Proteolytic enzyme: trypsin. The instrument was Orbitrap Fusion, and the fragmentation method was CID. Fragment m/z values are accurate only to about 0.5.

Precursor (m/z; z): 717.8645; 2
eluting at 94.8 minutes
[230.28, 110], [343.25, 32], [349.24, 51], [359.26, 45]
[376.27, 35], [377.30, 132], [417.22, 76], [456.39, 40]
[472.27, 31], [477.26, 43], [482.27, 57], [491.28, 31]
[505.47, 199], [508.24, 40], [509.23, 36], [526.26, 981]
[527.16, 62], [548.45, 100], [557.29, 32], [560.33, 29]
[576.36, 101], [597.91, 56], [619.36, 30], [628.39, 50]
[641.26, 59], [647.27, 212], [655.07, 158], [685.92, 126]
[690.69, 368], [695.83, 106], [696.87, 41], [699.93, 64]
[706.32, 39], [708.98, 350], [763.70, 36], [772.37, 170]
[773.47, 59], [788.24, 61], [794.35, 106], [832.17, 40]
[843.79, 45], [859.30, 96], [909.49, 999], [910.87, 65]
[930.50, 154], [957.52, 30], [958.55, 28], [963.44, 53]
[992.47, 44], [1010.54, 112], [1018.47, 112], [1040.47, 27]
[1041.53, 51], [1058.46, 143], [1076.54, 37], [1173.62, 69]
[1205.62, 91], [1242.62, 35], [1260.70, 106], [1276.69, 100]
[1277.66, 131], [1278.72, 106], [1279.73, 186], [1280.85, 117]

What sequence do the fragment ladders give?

In neutral form, the 2+ precursor at m/z 717.8645 has a mass of 1433.714 Da.

Start at 19.018 (water plus a proton) and follow the y series from the C-terminus:
y? 526.26: +507.24 = a gap, not read here
y? 641.26: +115.00 = D
y? 859.30: +218.04 = a gap (could be A + F, or A + M(+15.99), or M + S, in either order)
y? 930.50: +71.20 = A
y? 1058.46: +127.96 = Q
Final y -> MH+: 376.26 = F with the terminal +229.16

From a start of one proton (1.007), the b ions read from the N-terminal end:
b1 377.30: +376.29 = F with the terminal +229.16
b2 505.47: +128.17 = Q
b3 576.36: +70.89 = A
b4 647.27: +70.91 = A
b5 794.35: +147.08 = F
b6 909.49: +115.14 = D
b7 1010.54: +101.05 = T
b8 1173.62: +163.08 = Y
b9 1260.70: +87.08 = S
Taking water and the last b ion from MH+ leaves 156.01 = R

Match = [TMT6plex]-FQAAFDTYSR, mass (calc.) = 1433.714 Da.

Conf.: near certain
Matched peaks: [(349.24, "a(1)"), (377.30, "b(1)"), (477.26, "a(2)"), (505.47, "b(2)"), (508.24, "y(4)-H2O"), (526.26, "y(4)"), (527.16, "y(4) M+1"), (548.45, "a(3)"), (576.36, "b(3)"), (619.36, "a(4)"), (641.26, "y(5)"), (647.27, "b(4)"), (708.98, "precursor-H2O^2"), (794.35, "b(5)"), (859.30, "y(7)"), (909.49, "b(6)"), (930.50, "y(8)"), (992.47, "b(7)-H2O"), (1010.54, "b(7)"), (1040.47, "y(9)-H2O"), (1041.53, "y(9)-NH3"), (1058.46, "y(9)"), (1173.62, "b(8)"), (1242.62, "b(9)-H2O"), (1260.70, "b(9)")]